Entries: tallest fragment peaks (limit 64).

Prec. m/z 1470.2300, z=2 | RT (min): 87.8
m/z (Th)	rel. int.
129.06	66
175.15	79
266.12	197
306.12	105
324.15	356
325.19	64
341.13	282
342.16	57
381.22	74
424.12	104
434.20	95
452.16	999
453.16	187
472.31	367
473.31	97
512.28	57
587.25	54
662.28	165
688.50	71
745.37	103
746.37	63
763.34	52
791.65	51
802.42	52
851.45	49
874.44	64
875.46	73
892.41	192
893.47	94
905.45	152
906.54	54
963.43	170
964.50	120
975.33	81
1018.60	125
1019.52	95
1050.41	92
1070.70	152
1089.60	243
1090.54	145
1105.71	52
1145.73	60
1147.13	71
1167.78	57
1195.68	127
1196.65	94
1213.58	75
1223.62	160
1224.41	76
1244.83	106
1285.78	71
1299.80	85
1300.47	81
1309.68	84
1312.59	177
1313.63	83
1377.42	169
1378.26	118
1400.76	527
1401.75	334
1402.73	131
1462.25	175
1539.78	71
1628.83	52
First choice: ADHQPLTEASYVNLPTIALCNTDSPLR
Match confidence: very strong
Molecular formula: C127H203N35O43S
Bond coverage: 19 of 26
Protein match: Small ribosomal subunit protein uS2 (Rpsa, P14206)
Protein positions: 129-155
Protein's organism: Mus musculus
Precursor neutral mass: 2938.445 Da
Residues the ladder does not order: A1-D2, P5-L6, N13-L14, P15-I17, S24-L26
Annotated peaks:
m/z 175.15: y1
m/z 306.12: b3-18
m/z 324.15: b3
m/z 424.12: a4
m/z 434.20: b4-18
m/z 452.16: b4
m/z 453.16: b4+i
m/z 472.31: y4
m/z 473.31: y4+i
m/z 587.25: y5
m/z 662.28: b6
m/z 688.50: y6
m/z 745.37: b7-18
m/z 763.34: b7
m/z 802.42: y7
m/z 874.44: b8-18
m/z 875.46: b8-17
m/z 892.41: b8
m/z 893.47: b8+i
m/z 905.45: y8
m/z 906.54: y8+i
m/z 963.43: b9
m/z 964.50: b9+i
m/z 1018.60: y9
m/z 1019.52: y9+i
m/z 1050.41: b10
m/z 1089.60: y10
m/z 1090.54: y10+i
m/z 1195.68: b11-18
m/z 1196.65: b11-18+i
m/z 1213.58: b11
m/z 1244.83: y23^2
m/z 1285.78: y12-18
m/z 1299.80: y24-18^2
m/z 1312.59: b12
m/z 1313.63: b12+i
m/z 1377.42: y25^2
m/z 1400.76: y13
m/z 1401.75: y13+i
m/z 1539.78: b14

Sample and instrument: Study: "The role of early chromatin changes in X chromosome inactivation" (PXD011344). This one is from Mus musculus. The study examines the order of chromatin and transcription changes during X chromosome loss of activity, induced by doxycycline-driven Xist expression in female mouse embryonic stem cells. To find HDAC3 interaction partners, anti-FLAG immunoprecipitations from endogenously 3xFLAG-tagged HDAC3 cells were compared with untagged parental cells by label-free mass spectrometry, in five replicates each. Peptides were generated by digestion with trypsin. Acquisition details: instrument Orbitrap Fusion, fragmentation HCD. Fragment m/z values are accurate only to about 0.5.